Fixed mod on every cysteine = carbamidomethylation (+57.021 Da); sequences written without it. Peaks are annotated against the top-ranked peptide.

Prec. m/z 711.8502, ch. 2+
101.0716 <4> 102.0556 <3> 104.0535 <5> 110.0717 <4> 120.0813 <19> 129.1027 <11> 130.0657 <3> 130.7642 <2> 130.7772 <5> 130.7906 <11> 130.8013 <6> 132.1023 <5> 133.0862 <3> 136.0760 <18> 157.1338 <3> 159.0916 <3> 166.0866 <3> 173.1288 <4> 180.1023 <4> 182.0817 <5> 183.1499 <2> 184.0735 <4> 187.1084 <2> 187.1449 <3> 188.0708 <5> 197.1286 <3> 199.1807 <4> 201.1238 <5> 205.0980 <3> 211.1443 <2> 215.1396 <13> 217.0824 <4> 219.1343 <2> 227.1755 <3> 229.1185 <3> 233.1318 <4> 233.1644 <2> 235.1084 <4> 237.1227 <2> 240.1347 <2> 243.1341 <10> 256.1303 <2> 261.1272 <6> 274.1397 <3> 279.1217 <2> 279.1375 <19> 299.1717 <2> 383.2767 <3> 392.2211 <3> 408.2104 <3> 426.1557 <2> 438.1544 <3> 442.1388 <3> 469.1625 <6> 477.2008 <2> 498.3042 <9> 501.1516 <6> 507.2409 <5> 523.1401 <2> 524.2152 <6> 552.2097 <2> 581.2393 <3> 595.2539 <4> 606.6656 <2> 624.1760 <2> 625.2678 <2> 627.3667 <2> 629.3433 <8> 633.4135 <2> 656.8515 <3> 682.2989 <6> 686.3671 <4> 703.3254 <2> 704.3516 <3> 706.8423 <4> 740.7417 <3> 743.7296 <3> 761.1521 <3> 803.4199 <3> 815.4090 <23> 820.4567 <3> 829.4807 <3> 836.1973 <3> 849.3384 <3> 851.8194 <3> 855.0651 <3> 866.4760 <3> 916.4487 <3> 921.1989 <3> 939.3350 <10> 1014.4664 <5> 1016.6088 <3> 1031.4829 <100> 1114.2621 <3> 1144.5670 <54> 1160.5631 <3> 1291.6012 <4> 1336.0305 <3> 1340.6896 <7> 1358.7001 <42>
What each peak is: 132.1023 -> y(1), 279.1375 -> y(2), 392.2211 -> y(3), 383.2767 -> b(3), 498.3042 -> b(4), 629.3433 -> b(5), 686.3671 -> b(6), 815.4090 -> b(7), 408.2104 -> b(7)^2, 916.4487 -> b(8), 1031.4829 -> b(9), 1144.5670 -> b(10), 1291.6012 -> b(11), 215.1396 -> y(2)-CH4SO, 261.1272 -> y(2)-H2O, 477.2008 -> internal TDLM[+15.9949], 102.0556 -> Imm-E, 104.0535 -> Imm-M
Peptide candidates: {"RLLDMGETDLM[+15.9949]L": "very high, 99%"}
Mods: oxidation on M11
Formula: C59H103N15O21S2
Calculated monoisotopic mass: 1421.6894 Da
Error: -2.5 ppm
Intensity explained: 42%
Bonds covered: 9 of 11
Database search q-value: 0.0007
Protein's organism: Homo sapiens
Observed mass: 1421.686 Da
Residues the ladder does not order: R1-L3

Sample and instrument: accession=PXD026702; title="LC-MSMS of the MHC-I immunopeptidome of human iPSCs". Derived from Homo sapiens. No enzymatic digestion preceded the measurement of these peptides. Analysis was carried out on Q Exactive HF.